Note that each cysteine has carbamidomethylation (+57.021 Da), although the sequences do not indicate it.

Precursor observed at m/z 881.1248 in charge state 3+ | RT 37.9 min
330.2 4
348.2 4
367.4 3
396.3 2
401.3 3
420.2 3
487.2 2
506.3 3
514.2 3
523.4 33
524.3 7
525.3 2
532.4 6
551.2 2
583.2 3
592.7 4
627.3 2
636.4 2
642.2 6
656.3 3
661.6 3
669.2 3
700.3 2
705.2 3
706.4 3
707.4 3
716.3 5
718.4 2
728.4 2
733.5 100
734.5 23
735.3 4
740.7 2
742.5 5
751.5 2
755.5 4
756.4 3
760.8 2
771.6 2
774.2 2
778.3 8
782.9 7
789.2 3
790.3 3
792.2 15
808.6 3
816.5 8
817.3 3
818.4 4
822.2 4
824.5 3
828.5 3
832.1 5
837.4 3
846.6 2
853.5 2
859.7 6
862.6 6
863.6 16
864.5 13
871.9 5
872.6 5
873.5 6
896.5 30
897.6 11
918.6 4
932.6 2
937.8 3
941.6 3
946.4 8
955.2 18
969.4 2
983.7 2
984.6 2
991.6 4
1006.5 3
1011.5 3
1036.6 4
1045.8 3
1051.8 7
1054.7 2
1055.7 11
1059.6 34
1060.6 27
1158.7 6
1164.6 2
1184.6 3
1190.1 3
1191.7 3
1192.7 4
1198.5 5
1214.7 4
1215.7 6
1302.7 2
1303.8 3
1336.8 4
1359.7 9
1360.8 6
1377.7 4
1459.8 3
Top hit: FVTALKEEHQVGSGVYYPIPNHR - almost certain, 99%
Precursor error: +2.9 ppm
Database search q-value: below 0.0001
Explained peaks: 348.2: b3, 401.3: b4-H2O, 506.3: y4-NH3, 523.4: y4, 524.3: y4+i, 532.4: b5, 636.4: y5, 733.5: y6, 734.5: y6+i, 771.6: b7-H2O, 792.2: b15(2+), 862.6: y15(2+), 873.5: b16(2+), 896.5: y7, 897.6: y7+i, 946.4: b17-H2O(2+) or b17-NH3(2+), 955.2: b17(2+), 991.6: y17(2+), 1055.7: y18(2+) or b9, 1059.6: y8, 1060.6: y8+i, 1158.7: y9, 1215.7: y10, 1302.7: y11, 1359.7: y12, 1360.8: y12+i

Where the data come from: This one is from Cutibacterium granulosum DSM 20700. Proteins were proteolysed with trypsin. Tandem mass spectra were obtained on Orbitrap Fusion Lumos by means of CID fragmentation. The fragment scans are low resolution (about ±0.5 m/z).